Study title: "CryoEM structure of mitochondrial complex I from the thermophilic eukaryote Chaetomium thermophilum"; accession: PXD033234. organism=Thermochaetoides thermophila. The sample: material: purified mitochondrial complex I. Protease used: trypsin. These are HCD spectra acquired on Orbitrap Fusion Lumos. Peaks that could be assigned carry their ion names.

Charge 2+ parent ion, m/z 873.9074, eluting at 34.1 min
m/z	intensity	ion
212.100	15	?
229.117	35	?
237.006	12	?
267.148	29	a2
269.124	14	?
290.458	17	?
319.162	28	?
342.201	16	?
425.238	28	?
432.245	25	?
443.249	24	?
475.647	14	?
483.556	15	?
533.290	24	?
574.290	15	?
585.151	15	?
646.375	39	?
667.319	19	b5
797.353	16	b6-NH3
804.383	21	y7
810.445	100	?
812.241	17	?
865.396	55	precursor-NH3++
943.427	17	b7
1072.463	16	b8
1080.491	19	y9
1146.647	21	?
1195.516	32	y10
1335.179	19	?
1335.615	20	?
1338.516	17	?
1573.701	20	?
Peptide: FFTRDFEENGSLER [strong, 90%]
Mods: none; Precursor mass error: -0.4 ppm; Backbone bonds with an ion: 4 of 13; From protein: Vacuolar proton pump subunit B (CTHT_0005300, G0RY39); Measured neutral mass: 1745.800 Da; Stretches of unproven order: F1-R4, F6-E7, N9-R14